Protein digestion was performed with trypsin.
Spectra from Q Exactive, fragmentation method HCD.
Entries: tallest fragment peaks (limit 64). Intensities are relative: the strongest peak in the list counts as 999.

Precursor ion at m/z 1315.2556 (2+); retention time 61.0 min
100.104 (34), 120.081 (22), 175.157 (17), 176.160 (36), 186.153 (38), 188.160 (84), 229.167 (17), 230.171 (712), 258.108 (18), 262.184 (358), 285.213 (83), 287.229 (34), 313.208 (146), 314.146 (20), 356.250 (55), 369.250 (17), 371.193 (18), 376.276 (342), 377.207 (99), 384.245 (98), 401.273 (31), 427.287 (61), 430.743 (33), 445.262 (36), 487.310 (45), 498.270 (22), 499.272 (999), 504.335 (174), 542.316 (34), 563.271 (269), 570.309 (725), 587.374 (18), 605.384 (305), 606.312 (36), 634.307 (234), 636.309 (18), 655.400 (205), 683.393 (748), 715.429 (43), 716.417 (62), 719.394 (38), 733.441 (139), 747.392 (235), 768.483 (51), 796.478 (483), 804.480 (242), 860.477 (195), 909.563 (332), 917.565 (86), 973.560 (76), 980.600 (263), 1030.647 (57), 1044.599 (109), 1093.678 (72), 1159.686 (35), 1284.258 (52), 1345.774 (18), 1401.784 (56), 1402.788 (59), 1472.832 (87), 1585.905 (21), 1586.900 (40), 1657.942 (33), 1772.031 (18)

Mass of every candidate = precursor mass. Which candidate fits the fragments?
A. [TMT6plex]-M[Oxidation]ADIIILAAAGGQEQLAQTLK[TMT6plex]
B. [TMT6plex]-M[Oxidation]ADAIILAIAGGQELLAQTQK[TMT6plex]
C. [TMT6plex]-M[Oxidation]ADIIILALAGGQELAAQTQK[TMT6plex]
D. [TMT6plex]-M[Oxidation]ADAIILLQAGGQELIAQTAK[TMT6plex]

Answer: B, [TMT6plex]-M[Oxidation]ADAIILAIAGGQELLAQTQK[TMT6plex]. Ion matches (b and y): 7 for A, 18 for B, 7 for C and 7 for D.

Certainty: 99%
Peak annotations: {"376.276": "y(1) +K[TMT6plex]", "504.335": "y(2) +Q", "605.384": "y(3) +T", "733.441": "y(4) +Q", "804.480": "y(5) +A", "917.565": "y(6) +L", "1030.647": "y(7) +L", "1159.686": "y(8) +E", "1401.784": "y(11) +GGQ", "1472.832": "y(12) +A", "1585.905": "y(13) +I", "377.207": "b(1) +[TMT6plex]-M[Oxidation]", "563.271": "b(3) +AD", "634.307": "b(4) +A", "747.392": "b(5) +I", "860.477": "b(6) +I", "973.560": "b(7) +L", "1044.599": "b(8) +A", "487.310": "y(2)-NH3", "587.374": "y(3)-H2O", "715.429": "y(4)-H2O", "716.417": "y(4)-NH3", "384.245": "b(2)-CH4SO", "499.272": "b(3)-CH4SO", "570.309": "b(4)-CH4SO", "683.393": "b(5)-CH4SO", "796.478": "b(6)-CH4SO", "909.563": "b(7)-CH4SO", "980.600": "b(8)-CH4SO", "1093.678": "b(9)-CH4SO", "606.312": "a(4)", "719.394": "a(5)", "258.108": "internal-ADA", "314.146": "internal-AGGQ", "369.250": "internal-LAIA", "371.193": "internal-QEL", "230.171": "cleaved tag", "1402.788": "y(11) 13C", "1586.900": "y(13) 13C"}